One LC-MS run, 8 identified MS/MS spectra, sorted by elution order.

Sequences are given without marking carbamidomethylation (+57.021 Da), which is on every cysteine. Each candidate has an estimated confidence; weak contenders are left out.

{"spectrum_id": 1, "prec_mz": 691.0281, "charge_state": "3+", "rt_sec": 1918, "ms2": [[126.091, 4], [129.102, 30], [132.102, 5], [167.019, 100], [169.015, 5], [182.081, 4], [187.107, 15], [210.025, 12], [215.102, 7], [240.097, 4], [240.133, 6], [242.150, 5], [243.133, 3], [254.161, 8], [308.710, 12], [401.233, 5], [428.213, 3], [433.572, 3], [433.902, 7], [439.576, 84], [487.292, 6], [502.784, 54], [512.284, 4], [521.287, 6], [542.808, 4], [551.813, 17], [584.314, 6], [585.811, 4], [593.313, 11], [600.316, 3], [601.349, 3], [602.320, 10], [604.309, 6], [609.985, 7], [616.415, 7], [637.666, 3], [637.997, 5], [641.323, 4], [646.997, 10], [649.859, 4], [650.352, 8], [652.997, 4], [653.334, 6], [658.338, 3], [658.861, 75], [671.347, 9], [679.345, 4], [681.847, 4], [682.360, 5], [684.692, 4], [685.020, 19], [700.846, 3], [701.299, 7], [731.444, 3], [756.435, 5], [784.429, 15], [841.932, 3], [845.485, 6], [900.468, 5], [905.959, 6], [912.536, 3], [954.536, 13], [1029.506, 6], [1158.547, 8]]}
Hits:
  RGEIQSLKEENNRQQQL with an M+1 precursor | 99%
PTMs: none; From protein: Unconventional myosin-Va (MYO5A, Q9Y4I1); Location: 1368-1384; Stretches of unproven order: R1-Q5, N11-Q14
Fragment annotation: 685.020 parent-NH3+++, 784.429 b7+, 671.347 b6+, 1158.547 y9+, 521.287 b9++, 905.959 b15++, 653.334 b6-H2O+, 1029.506 y8+, 584.314 b5+, 132.102 y1+, 756.435 a7+, 242.150 y2-H2O+, 900.468 y7+, 684.692 parent-H2O+++, 585.811 b10++, 512.284 b9-H2O++, 243.133 y2-NH3+, 841.932 b14++

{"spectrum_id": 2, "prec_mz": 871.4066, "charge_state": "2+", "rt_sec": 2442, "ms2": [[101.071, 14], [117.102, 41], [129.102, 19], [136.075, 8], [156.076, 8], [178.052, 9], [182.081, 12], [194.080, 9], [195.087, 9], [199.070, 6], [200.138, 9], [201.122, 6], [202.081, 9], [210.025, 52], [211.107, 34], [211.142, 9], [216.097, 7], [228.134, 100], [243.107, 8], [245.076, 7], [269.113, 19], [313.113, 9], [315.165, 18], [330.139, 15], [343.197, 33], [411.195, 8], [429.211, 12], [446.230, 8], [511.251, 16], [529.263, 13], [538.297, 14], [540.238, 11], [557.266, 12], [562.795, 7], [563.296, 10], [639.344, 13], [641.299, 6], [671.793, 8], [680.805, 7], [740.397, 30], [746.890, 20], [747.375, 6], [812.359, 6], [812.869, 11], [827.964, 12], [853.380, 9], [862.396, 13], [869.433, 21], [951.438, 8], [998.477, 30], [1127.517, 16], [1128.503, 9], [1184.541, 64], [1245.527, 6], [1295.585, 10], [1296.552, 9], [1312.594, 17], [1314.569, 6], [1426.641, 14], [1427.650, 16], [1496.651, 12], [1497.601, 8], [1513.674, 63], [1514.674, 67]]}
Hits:
  VQSNQGEEETTRISY with an M+1 precursor | 99%
PTMs: none; From protein: Thioredoxin-like protein 1 (TXNL1, O43396); Location: 248-262; Stretches of unproven order: V1-Q2, R12-I13
Fragment annotation: 228.134 b2+, 1514.674 y13+ iso1, 1184.541 y10+, 1513.674 y13+, 211.107 b2-NH3+, 998.477 y8+, 740.397 y6+, 869.433 y7+, 269.113 y2+, 315.165 b3+, 1312.594 y11+, 1127.517 y9+, 1427.650 y12+ iso1, 330.139 internal QSN, 538.297 y4+, 101.071 immonium Q, 1426.641 y12+, 639.344 y5+, 862.396 parent-NH3++, 1496.651 y13-NH3+, 182.081 y1+, 429.211 b4+, 557.266 b5+, 540.238 b5-NH3+, 200.138 a2+, 202.081 internal SN, 243.107 internal NQ, 671.793 b12-NH3++, 411.195 b4-H2O+, 136.075 immonium Y, 216.097 internal QS, 812.359 y14-H2O++, 201.122 internal IS

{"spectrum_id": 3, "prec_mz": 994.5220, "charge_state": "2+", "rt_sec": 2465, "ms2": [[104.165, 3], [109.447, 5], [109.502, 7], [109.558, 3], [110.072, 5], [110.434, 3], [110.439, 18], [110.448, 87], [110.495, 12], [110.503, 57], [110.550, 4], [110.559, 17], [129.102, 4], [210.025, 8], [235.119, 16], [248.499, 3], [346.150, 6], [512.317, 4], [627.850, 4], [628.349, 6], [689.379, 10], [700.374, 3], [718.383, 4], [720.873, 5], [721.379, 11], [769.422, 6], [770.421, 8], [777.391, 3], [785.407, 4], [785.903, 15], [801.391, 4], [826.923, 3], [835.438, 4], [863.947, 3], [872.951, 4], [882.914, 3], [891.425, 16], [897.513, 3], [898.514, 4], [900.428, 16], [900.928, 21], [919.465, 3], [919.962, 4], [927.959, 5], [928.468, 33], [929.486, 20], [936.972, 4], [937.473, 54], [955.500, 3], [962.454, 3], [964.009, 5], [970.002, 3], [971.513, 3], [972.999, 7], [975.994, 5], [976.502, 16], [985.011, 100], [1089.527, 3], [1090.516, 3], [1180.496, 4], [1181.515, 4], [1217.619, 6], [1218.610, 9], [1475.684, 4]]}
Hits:
  EILRQEKGGSRGEEVGEL with an M+2 precursor | 85%
PTMs: none; From protein: 2',3'-cyclic-nucleotide 3'-phosphodiesterase (CNP, P09543); Location: 350-367; Stretches of unproven order: E1-R4, Q5-E6, G8-R11, G12-E13, V15-E17
Fragment annotation: 985.011 parent-NH3++, 928.468 b17++ iso1, 785.903 b14++ iso1, 721.379 b13++ iso1, 770.421 b6+ iso1, 769.422 b6+, 1217.619 y12+, 628.349 b11++ iso1, 927.959 b17++, 720.873 b13++, 919.962 b17-NH3++ iso1, 512.317 b4+, 785.407 b14++, 898.514 b7+ iso1, 627.850 b11++, 919.465 b17-NH3++, 1089.527 y11+, 897.513 b7+, 863.947 y16-NH3++

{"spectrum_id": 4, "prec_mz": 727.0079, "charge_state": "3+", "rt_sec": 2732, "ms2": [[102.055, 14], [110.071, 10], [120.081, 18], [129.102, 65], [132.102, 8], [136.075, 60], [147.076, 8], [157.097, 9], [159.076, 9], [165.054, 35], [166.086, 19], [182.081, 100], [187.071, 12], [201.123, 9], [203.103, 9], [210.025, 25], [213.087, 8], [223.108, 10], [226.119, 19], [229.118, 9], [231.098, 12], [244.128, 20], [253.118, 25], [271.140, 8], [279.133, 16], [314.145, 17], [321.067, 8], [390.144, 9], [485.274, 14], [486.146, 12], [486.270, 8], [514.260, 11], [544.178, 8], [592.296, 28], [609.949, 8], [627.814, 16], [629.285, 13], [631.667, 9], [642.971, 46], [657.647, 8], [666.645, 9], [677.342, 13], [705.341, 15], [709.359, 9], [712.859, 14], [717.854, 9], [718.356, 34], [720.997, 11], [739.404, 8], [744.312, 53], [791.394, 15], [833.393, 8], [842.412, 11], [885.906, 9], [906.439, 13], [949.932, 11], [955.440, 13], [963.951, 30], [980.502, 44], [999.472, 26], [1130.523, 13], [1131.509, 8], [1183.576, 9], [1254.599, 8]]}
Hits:
  VGNKN[+0.9840]DDPERKVVETEDAY | 85%
  VGN[+0.9840]KNDDPERKVVETEDAY | 10%
PTMs: deamidation on N5; From protein: Ras-related protein Rab-35 (RAB35, Q15286); Location: 118-136; Stretches of unproven order: V1-G2, K4-N5, P8-K11, V13-E14, T15-E16
Fragment annotation, taking the likeliest candidate: 182.081 y1+, 129.102 a2+, 136.075 immonium Y, 744.312 b7+, 718.356 y12++, 963.951 b17++, 999.472 b18++, 253.118 y2+, 244.128 internal KN[+0.9840], 627.814 b11++, 791.394 b14++, 102.055 immonium E, 677.342 b12++, 955.440 b17-NH3++, 906.439 b16++, 629.285 b6+, 231.098 internal ET, 187.071 internal DA, 514.260 b5+, 720.997 parent-H2O+++, 157.097 b2+, 201.123 internal VE-CO, 203.103 internal ET-CO, 229.118 internal VE, 709.359 y12-H2O++, 159.076 internal DA-CO, 213.087 internal DP, 833.393 y14++, 271.140 b3+, 1254.599 b11+

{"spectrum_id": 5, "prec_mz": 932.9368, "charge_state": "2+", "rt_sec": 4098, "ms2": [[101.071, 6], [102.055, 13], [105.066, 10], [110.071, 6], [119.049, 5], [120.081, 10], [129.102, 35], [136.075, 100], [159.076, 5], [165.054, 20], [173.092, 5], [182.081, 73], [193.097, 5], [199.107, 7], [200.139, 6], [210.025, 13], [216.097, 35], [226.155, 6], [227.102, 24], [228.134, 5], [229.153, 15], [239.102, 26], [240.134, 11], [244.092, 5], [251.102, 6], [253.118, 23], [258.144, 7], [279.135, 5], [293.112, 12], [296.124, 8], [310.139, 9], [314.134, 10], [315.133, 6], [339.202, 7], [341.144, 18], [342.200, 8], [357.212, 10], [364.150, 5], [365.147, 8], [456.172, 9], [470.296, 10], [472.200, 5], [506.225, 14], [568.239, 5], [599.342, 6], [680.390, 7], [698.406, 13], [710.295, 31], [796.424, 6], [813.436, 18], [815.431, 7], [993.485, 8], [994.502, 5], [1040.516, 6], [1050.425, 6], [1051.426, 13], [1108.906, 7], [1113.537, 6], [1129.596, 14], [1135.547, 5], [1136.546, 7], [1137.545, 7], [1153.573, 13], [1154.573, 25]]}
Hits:
  EKVLEVDPENPESSAGY with an M+2 precursor | 98%
PTMs: none; From protein: Antiviral innate immune response effector IFIT1 (IFIT1, P09914); Location: 165-181; Stretches of unproven order: E1-K2, P8-N10, P11-S14
Fragment annotation: 136.075 immonium Y, 182.081 y1+, 216.097 internal SAG, 710.295 y7+, 239.102 y2+, 1154.573 b10+ iso1, 227.102 internal PE, 813.436 b7+, 341.144 internal PEN, 698.406 b6+, 1153.573 b10+, 1051.426 y10+ iso1, 102.055 a1+, 240.134 b2-H2O+, 314.134 internal PES, 470.296 b4+, 357.212 b3+, 310.139 y3+, 456.172 internal DPEN, 296.124 internal PES-H2O, 342.200 internal VLE, 680.390 b6-H2O+, 258.144 b2+, 199.107 internal PE-CO, 1137.545 b10-NH3+ iso1, 339.202 b3-H2O+, 1136.546 b10-NH3+, 1050.425 y10+, 599.342 b5+, 472.200 internal PESSA, 244.092 internal EN, 159.076 internal SA

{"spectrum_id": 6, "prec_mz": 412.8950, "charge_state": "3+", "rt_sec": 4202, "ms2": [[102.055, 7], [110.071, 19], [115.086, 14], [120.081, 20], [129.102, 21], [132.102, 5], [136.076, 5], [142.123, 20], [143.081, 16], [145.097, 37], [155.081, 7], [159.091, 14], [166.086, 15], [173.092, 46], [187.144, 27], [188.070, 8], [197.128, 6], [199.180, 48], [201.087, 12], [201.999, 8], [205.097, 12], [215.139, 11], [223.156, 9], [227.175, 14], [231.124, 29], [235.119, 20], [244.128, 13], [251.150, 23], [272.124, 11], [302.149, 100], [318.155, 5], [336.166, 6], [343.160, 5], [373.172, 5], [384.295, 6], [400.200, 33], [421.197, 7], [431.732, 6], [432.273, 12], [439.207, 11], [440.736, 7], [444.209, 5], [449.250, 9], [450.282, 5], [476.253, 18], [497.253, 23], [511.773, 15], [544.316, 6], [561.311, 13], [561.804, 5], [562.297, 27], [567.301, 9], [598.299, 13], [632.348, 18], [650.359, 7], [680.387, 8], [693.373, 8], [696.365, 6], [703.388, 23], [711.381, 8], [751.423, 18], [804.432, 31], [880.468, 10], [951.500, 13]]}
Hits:
  ITAAEALKHPW | 99%
PTMs: none; From protein: Calcium/calmodulin-dependent protein kinase type II subunit alpha (CAMK2A, Q9UQM7); Location: 260-270; Termini: one end was not made by the enzyme; Stretches of unproven order: none
Fragment annotation: 302.149 y2+, 562.297 y10++, 187.144 a2+, 110.071 immonium H, 476.253 y8++, 751.423 y6+, 511.773 y9++, 159.091 immonium W, 244.128 internal TAA, 951.500 y8+, 205.097 y1+, 272.124 internal AAE, 439.207 y3+, 215.139 b2+, 880.468 y7+, 567.301 y4+, 680.387 y5+, 421.197 y3-H2O+, 102.055 immonium E, 440.736 y7++, 431.732 y7-H2O++, 197.128 b2-H2O+, 343.160 internal AAEA, 450.282 internal ALKH, 373.172 internal TAAE

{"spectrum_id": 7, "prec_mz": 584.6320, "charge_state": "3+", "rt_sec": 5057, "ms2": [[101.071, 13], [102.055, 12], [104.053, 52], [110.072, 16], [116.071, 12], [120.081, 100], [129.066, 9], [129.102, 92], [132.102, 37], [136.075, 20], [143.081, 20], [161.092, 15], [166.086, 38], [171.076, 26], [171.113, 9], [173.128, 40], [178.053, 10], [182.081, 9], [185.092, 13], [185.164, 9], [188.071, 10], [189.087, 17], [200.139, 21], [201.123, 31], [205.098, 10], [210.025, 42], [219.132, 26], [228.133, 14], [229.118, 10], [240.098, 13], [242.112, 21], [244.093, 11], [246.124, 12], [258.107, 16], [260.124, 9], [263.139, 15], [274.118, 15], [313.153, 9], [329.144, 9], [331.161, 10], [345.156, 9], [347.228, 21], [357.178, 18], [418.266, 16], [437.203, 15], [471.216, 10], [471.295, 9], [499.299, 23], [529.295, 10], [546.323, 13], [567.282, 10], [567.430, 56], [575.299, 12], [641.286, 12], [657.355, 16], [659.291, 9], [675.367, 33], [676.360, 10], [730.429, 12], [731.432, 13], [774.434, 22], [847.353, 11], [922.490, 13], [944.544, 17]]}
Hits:
  STAASGTTMGLVEQAKSL | 99%
PTMs: none; From protein: Calcium/calmodulin-dependent protein kinase type II subunit beta (CAMK2B, Q13554); Location: 327-344; Termini: one end was not made by the enzyme; Stretches of unproven order: S1-T2, S5-M9, G10-L11
Fragment annotation: 104.053 immonium M, 132.102 y1+, 675.367 y6+, 201.123 y2-H2O+, 171.076 b2-H2O+, 219.132 y2+, 774.434 y7+, 242.112 b3-H2O+, 347.228 y3+, 357.178 internal VEQ, 944.544 y9+, 189.087 b2+, 657.355 y6-H2O+, 418.266 y4+, 161.092 a2+, 101.071 immonium Q, 546.323 y5+, 102.055 immonium E, 847.353 b10-H2O+, 529.295 y5-NH3+, 331.161 b4+, 329.144 internal EQA, 260.124 b3+, 313.153 b4-H2O+

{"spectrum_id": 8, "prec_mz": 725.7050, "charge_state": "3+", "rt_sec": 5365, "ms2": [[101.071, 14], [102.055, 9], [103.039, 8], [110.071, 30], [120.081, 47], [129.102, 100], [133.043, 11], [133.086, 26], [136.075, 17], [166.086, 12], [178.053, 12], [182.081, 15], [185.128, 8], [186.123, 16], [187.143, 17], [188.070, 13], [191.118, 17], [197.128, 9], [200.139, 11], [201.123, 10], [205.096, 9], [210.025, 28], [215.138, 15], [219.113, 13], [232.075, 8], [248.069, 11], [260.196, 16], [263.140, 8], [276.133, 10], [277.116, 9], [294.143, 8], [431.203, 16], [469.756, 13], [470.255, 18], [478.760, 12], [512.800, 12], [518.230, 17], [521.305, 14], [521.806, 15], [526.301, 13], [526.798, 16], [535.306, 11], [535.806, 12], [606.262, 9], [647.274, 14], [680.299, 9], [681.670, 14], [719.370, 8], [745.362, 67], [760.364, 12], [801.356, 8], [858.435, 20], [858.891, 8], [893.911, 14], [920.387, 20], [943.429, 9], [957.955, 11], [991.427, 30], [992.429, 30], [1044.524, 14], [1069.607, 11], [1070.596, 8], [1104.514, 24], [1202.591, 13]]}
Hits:
  GKKIDGQQTIIACIESHQF with an M+2 precursor | 98%
PTMs: only the fixed ones; From protein: F-actin-capping protein subunit alpha-2 (CAPZA2, P47755); Location: 145-163; Stretches of unproven order: G1-K2, K3-T9
Fragment annotation: 120.081 immonium F, 110.071 immonium H, 992.429 y8+ iso1, 991.427 y8+, 1104.514 y9+, 920.387 y7+, 470.255 b9-NH3++, 518.230 y4+, 186.123 b2+, 526.798 b10-NH3++, 431.203 y3+, 101.071 immonium Q, 647.274 y5+, 469.756 b9-H2O++, 526.301 b10-H2O++, 535.806 b10++ iso1, 760.364 y6+, 166.086 y1+, 478.760 b9++, 535.306 b10++, 1069.607 b10+, 133.043 immonium C(cam), 276.133 y2-H2O+, 102.055 immonium E, 277.116 y2-NH3+, 294.143 y2+, 719.370 parent-NH3+++

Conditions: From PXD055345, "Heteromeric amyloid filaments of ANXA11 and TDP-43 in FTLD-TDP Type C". This one is from Homo sapiens. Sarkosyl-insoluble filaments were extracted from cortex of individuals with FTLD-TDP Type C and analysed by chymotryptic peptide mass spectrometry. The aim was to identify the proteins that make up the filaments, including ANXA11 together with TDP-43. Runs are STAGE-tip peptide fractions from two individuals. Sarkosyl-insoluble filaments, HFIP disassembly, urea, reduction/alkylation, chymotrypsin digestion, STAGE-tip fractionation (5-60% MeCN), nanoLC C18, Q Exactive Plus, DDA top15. The sample: material: prefrontal cortex, sarkosyl-insoluble filament extract; clinical group: FTLD-TDP type C; extract: sarkosyl-insoluble, chymotrypsin digest; fraction: 1. enzyme=chymotrypsin. Instrument: Q Exactive Plus, HCD.